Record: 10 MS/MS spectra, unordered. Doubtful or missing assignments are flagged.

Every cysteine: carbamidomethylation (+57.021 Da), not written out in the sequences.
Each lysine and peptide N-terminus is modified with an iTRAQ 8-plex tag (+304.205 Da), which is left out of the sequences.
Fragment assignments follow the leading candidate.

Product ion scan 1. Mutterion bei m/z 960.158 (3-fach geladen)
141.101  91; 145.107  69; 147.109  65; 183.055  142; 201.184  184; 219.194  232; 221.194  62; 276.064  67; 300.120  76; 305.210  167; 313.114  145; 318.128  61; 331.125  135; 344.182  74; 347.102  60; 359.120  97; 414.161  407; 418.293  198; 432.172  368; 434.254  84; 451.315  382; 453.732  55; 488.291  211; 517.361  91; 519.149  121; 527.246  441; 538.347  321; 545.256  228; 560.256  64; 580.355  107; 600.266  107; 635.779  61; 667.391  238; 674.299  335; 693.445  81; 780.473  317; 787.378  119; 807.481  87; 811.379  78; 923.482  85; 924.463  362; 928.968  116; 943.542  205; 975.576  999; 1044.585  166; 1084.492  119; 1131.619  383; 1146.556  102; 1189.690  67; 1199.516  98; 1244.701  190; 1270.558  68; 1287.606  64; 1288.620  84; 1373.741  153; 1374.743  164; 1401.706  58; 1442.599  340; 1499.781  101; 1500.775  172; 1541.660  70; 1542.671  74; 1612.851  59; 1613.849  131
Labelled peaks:
305.210: cleaved tag
347.102: int(CDA)
359.120: int(DAGD)
434.254: b1
451.315: y1
488.291: y6++
580.355: y2
693.445: y3
807.481: y4
811.379: b4
924.463: b5
975.576: y6
1084.492: b6
1189.690: y8
1199.516: b7
1270.558: b8
1442.599: b10
1541.660: b11
1542.671: b11 isotope
Call: EQ(+0.98)M(+15.99)TLCDAGDVFTIPANLEK with an M+1 precursor
Assignment confidence: strong
Alternative assignments: nothing close
Mods: deamidation on Q2 and oxidation on M3
Molecular formula: C110[13C]14H201N29[15N]2O42S2
Share of listed intensity explained: 33%

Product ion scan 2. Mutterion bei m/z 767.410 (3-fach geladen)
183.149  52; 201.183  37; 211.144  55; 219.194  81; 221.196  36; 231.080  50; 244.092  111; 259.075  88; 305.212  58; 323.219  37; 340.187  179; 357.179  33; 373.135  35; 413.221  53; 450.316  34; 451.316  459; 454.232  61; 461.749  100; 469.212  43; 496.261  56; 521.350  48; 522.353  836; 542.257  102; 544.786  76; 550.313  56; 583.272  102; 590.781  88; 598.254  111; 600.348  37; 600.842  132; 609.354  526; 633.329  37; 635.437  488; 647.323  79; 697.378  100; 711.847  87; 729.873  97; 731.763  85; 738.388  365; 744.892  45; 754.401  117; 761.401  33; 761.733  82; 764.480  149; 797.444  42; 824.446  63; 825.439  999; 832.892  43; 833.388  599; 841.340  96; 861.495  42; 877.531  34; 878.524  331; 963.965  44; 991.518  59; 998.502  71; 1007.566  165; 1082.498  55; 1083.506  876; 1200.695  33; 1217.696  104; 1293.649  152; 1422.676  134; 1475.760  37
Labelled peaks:
183.149: int(PL-CO)
211.144: int(PL)
244.092: int(EN)
305.212: cleaved tag
340.187: int(PLE)
373.135: int(ENE)
451.316: y1
522.353: y2
550.313: b3
583.272: int(PLENE)
600.348: y8-H2O++
600.842: y8-NH3++
609.354: y8++
635.437: y3
697.378: b4
754.401: b5
761.401: parent-NH3+++
761.733: parent-NH3+++ isotope
764.480: y4
797.444: a6
825.439: b6
861.495: y5-NH3
878.524: y5
1007.566: y6
1217.696: y8
Call: GTSFGAPCPLENELAK with an M+1 precursor
Assignment confidence: very strong
Alternative assignments: nothing close
Mods: only the fixed ones
Molecular formula: C87[13C]14H163N25[15N]2O31S
Share of listed intensity explained: 56%
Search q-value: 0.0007

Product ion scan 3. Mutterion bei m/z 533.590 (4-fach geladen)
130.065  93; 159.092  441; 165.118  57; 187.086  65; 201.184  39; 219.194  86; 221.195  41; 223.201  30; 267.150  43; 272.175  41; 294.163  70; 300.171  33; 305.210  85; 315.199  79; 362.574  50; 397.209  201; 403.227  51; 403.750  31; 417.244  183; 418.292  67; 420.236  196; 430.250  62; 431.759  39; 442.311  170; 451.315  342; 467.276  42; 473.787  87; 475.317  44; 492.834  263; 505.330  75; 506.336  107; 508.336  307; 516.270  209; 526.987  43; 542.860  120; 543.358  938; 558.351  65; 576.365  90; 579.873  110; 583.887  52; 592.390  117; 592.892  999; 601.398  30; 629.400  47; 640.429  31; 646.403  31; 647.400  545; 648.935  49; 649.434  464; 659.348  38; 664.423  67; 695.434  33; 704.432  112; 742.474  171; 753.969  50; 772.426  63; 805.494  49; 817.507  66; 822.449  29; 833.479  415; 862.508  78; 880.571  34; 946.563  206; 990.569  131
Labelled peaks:
159.092: imm W
272.175: int(WL-CO)
300.171: int(WL)
305.210: cleaved tag
362.574: y4+++
418.292: b1
442.311: y2++
451.315: y1
475.317: b2
492.834: y3++
543.358: y4++
558.351: b3-H2O
576.365: b3
583.887: y5-H2O++
592.892: y5++
640.429: y6-H2O++
647.400: b4
649.434: y6++
742.474: y7++
833.479: b5
946.563: b6
Call: LGTAWLVTTKK with an M+1 precursor
Assignment confidence: very strong
Alternative assignments: nothing close
Mods: only the fixed ones
Molecular formula: C78[13C]21H168N23[15N]3O24
Share of listed intensity explained: 61%
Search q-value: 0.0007

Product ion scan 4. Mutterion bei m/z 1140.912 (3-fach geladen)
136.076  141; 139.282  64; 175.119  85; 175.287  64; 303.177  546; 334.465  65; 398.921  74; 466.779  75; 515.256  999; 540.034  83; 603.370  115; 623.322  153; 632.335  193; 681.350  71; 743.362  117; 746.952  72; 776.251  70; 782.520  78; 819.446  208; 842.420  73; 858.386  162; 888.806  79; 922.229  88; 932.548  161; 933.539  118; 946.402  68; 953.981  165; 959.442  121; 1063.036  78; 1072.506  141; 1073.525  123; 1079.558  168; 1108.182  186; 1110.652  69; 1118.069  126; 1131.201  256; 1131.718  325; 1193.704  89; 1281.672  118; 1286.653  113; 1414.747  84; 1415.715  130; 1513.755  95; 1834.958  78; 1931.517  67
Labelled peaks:
136.076: imm Y
175.119: y1
303.177: y2
515.256: y4
603.370: b3
743.362: y6
819.446: b5
858.386: y7
932.548: b6
959.442: y8
1072.506: y9
1079.558: b7
1281.672: b9
1286.653: y11
1415.715: y12
Call: NALSEIM(+15.99)TTYGYQIVQ(+0.98)TLITDLDPDQR with an M+1 precursor
Assignment confidence: very weak
Alternative assignments: NALSEIM(+15.99)TTYGYQIVQTLITDLDPDQR with an M+2 precursor [very weak]; NALSEIM(+15.99)TTYGYQ(+0.98)IVQTLITDLDPDQR with an M+1 precursor [very weak]
The extra dalton could be deamidation or an isotope peak.

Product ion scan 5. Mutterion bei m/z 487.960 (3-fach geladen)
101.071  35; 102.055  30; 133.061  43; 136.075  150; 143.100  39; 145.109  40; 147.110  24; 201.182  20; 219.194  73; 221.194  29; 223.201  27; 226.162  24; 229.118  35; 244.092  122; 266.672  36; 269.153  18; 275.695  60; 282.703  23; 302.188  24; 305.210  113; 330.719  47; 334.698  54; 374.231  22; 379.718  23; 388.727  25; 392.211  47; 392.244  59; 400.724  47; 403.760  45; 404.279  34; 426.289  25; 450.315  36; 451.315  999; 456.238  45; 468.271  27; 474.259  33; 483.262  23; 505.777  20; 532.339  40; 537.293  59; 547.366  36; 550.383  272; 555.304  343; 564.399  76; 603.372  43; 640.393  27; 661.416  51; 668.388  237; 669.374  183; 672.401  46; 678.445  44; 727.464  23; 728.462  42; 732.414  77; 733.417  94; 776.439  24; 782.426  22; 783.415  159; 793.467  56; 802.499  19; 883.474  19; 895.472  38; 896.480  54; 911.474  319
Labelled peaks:
102.055: imm E
136.075: imm Y
226.162: y1++
229.118: int(EV)
244.092: int(NE)
275.695: y2++
305.210: cleaved tag
388.727: y4-NH3++
451.315: y1
468.271: b1
537.293: b2-H2O
550.383: y2
555.304: b2
640.393: a3
661.416: y3-H2O
668.388: b3
776.439: y4-NH3
782.426: b4
793.467: y4
883.474: a5
911.474: b5
Call: YSLNEVK with an M+1 precursor
Assignment confidence: very strong
Alternative assignments: nothing close
Mods: only the fixed ones
Molecular formula: C52[13C]14H109N15[15N]2O19
Share of listed intensity explained: 60%
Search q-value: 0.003

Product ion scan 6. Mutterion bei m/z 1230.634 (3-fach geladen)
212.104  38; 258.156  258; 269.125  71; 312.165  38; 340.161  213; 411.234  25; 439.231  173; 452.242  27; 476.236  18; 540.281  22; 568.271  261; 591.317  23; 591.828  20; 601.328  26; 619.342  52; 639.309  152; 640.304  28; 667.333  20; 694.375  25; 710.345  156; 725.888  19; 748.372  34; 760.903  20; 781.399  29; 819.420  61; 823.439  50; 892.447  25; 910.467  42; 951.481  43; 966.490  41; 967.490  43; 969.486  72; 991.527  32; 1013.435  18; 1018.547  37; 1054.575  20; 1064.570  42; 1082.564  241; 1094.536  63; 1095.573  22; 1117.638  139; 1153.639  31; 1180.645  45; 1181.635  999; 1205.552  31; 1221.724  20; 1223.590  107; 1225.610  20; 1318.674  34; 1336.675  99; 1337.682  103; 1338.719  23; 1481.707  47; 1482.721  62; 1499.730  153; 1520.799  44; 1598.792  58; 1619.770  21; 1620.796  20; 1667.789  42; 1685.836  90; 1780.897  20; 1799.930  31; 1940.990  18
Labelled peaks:
212.104: int(PGG)
258.156: y2-H2O
269.125: int(PGGG)
340.161: int(PGGGA)
439.231: int(PGGGAV)
452.242: b1
601.328: y5-H2O
619.342: y5
694.375: b3
748.372: y6
781.399: b4
819.420: y7
951.481: b6-H2O
966.490: y8
967.490: y8 isotope
969.486: b6
1054.575: a7
1064.570: b7-H2O
1082.564: b7
1094.536: y9
1117.638: b8-CH4SO
1153.639: a8
1181.635: b8
1223.590: y10
1318.674: y11-H2O
1336.675: y11
1337.682: y11 isotope
1481.707: y12-H2O
1482.721: y12-NH3
1499.730: y12
1520.799: b13
1598.792: y13
1685.836: y14
1780.897: y15-H2O
1940.990: y17
Call: M(+15.99)LESSTLVPGGGAVEAALSVYLEQFAETLETR with an M+1 precursor
Assignment confidence: very strong
Alternative assignments: nothing close
Mods: oxidation on M1
Molecular formula: C155[13C]7H262N39[15N]O55S
Share of listed intensity explained: 74%
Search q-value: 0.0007

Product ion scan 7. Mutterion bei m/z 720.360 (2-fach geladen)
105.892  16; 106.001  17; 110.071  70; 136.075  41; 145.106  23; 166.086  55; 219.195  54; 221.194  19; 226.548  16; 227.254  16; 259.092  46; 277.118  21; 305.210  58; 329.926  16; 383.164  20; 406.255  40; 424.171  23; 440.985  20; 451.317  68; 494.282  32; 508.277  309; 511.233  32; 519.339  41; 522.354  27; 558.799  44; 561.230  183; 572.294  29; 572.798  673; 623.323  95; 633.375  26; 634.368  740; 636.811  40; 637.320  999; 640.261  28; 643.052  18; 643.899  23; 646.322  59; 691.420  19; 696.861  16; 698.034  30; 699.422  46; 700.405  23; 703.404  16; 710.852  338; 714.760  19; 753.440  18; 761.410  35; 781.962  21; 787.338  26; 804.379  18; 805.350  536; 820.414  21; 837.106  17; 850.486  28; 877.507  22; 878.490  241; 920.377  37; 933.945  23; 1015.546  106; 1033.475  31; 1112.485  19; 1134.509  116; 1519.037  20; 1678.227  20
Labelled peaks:
110.071: imm H
166.086: y1
259.092: int(EE)
277.118: y2-H2O
305.210: cleaved tag
406.255: b1
424.171: y3
508.277: b6++
519.339: b2
561.230: y4
572.798: b7++
634.368: b3
637.320: b8++
710.852: parent-H2O++
787.338: y6-H2O
805.350: y6
878.490: b5
920.377: y7
1015.546: b6
Call: TLDPFHEEF with an M+1 precursor
Assignment confidence: very strong
Alternative assignments: nothing close
Mods: only the fixed ones
Molecular formula: C60[13C]7H95N14[15N]O20
Share of listed intensity explained: 77%
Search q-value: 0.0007

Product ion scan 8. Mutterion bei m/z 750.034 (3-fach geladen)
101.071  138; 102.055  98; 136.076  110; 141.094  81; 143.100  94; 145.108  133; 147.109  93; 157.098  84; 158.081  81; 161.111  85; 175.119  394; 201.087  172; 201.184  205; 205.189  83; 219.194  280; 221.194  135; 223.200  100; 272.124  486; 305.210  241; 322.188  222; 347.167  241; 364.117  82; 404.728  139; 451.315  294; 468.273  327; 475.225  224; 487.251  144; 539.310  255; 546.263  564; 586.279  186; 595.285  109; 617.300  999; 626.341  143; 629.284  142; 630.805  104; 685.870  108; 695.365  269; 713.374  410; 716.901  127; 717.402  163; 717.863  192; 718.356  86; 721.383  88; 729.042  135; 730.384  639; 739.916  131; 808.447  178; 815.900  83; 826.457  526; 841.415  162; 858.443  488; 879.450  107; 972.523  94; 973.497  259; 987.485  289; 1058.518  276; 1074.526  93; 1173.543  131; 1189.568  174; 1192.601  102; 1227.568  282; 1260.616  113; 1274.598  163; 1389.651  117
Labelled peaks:
101.071: imm Q
102.055: imm E
136.076: imm Y
175.119: y1
201.087: int(AE)
305.210: cleaved tag
347.167: y3
364.117: int(M(+15.99)TD)
468.273: b1
475.225: y4
539.310: b2
546.263: y5
617.300: y6
626.341: b3
629.284: y12-NH3++
695.365: b4-H2O
713.374: b4
730.384: y7
808.447: b5-H2O
826.457: b5
841.415: y8-NH3
858.443: y8
973.497: b6
987.485: y9
1058.518: y10
1173.543: y11
1189.568: b8
1260.616: b9
1274.598: y12
1389.651: b10
Call: YASSLM(+15.99)TDAEQLAAQGDR with an M+1 precursor
Assignment confidence: very strong
Alternative assignments: nothing close
Mods: oxidation on M6
Molecular formula: C86[13C]7H151N26[15N]O35S
Share of listed intensity explained: 63%
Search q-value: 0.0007

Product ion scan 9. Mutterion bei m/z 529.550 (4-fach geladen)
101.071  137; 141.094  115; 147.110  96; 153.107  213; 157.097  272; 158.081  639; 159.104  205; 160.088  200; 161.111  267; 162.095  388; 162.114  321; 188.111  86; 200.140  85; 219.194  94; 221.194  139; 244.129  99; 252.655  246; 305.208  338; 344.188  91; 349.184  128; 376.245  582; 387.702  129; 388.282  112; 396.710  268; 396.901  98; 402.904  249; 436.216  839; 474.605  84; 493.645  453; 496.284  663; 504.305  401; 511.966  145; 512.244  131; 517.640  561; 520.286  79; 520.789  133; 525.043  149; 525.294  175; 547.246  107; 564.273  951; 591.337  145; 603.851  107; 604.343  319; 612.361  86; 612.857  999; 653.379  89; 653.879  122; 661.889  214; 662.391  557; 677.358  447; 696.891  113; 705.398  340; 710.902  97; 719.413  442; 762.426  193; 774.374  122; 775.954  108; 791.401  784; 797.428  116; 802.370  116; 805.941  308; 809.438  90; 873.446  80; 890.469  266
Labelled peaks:
101.071: imm Q
349.184: y3
376.245: b1
436.216: y4
504.305: b2
525.043: parent-NH3++++
525.294: parent-NH3++++ isotope
547.246: y5-NH3
564.273: y5
591.337: b3
603.851: b6-H2O++
604.343: b6-NH3++
612.857: b6++
653.379: b7-H2O++
653.879: b7-NH3++
661.889: y9++
662.391: b7++
677.358: y6
696.891: y10-NH3++
705.398: y10++
710.902: b8-NH3++
719.413: b8++
762.426: y11++
774.374: y7-NH3
775.954: b9++
791.401: y7
797.428: y12-NH3++
805.941: y12++
873.446: y8-NH3
890.469: y8
Call: AQSNSKVNLQSSSR with an M+1 precursor
Assignment confidence: very strong
Alternative assignments: nothing close
Mods: only the fixed ones
Molecular formula: C73[13C]14H152N28[15N]2O30
Share of listed intensity explained: 56%
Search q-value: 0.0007

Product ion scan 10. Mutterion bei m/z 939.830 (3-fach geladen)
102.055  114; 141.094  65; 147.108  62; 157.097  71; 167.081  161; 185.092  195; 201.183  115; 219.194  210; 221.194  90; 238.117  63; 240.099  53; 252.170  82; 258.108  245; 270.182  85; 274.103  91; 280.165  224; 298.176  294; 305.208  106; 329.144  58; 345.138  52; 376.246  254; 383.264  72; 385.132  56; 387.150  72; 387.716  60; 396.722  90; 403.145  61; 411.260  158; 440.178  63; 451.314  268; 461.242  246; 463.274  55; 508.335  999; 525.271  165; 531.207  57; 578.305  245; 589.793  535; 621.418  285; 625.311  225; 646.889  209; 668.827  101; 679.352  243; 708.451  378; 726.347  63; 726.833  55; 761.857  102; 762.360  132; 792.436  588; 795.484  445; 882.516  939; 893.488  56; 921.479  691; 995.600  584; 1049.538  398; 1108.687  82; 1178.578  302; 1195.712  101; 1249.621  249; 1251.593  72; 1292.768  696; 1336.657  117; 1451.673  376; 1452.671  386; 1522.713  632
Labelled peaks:
102.055: imm E
157.097: int(PS-CO)
167.081: int(PS-H2O)
185.092: int(PS)
240.099: int(EQ-H2O)
258.108: int(EQ)
274.103: int(ASD)
280.165: int(PSI-H2O)
298.176: int(PSI)
329.144: int(QEA)
345.138: int(ASDA)
376.246: b1
387.150: int(EQE)
403.145: int(EASD)
411.260: int(PSIL)
451.314: y1
463.274: b2
508.335: y2
578.305: b3
621.418: y3
646.889: y10++
679.352: b4
708.451: y4
792.436: b5
795.484: y5
882.516: y6
893.488: a6
921.479: b6
995.600: y7
1049.538: b7
1108.687: y8
1178.578: b8
1195.712: y9
1249.621: b9
1292.768: y10
1336.657: b10
1451.673: b11
1452.671: b11 isotope
1522.713: b12
Call: ASDTLEQEASDAPSILSSSLGK with an M+3 precursor
Assignment confidence: very strong
Alternative assignments: nothing close
Mods: only the fixed ones
Molecular formula: C105[13C]14H200N30[15N]2O45
Share of listed intensity explained: 79%
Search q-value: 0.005

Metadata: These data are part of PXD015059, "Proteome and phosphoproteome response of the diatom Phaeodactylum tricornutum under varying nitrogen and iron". The sample analysed here came from Phaeodactylum tricornutum. The proteins had been digested by trypsin. Analysis was carried out on LTQ Orbitrap Velos.